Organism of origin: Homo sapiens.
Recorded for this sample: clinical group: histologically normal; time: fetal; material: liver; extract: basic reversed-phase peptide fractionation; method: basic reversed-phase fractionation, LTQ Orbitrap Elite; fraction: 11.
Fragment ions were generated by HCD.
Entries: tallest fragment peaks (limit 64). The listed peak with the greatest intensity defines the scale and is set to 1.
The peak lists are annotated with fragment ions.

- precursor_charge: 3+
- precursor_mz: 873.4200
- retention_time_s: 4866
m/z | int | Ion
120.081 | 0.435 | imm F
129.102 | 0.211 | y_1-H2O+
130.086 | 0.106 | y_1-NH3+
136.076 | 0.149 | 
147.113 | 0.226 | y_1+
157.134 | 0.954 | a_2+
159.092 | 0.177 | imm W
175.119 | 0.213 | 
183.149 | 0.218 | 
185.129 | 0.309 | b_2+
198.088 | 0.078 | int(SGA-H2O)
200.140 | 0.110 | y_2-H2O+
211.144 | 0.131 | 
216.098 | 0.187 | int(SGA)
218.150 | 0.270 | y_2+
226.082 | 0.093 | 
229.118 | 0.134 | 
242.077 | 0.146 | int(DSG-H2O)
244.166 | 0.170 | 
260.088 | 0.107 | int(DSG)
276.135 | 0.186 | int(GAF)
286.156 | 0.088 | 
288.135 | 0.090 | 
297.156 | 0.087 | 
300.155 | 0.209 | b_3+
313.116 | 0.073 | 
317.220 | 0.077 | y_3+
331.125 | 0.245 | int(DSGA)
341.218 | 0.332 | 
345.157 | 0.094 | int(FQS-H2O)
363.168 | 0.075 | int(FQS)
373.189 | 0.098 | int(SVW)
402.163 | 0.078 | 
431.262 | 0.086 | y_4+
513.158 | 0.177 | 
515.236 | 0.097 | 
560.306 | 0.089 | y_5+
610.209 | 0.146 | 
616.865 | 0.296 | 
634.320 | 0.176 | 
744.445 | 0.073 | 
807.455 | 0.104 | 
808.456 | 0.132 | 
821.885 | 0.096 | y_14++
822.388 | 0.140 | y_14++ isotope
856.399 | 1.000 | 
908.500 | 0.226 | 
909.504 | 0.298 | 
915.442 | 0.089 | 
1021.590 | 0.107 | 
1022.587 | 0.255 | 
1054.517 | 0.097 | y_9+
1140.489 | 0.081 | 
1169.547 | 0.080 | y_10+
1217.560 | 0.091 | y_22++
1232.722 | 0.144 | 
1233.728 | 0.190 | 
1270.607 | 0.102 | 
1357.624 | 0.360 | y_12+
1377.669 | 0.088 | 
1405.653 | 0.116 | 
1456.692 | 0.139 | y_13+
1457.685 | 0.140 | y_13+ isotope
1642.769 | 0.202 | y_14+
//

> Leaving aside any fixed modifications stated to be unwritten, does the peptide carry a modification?
Negative.

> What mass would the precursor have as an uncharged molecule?
(m/z − 1.00728) × 3 = 2617.238 Da.

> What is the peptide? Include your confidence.
ALDSGAFQSVWVSTDHDEIENVAK - secure

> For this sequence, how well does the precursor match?
theoretical_mz=873.4172; error=+3.3 ppm.

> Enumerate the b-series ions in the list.
b2 and b3.

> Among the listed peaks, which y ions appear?
y1, y2, y3, y4, y5, y9, y10, y12, y13, y14 and y22.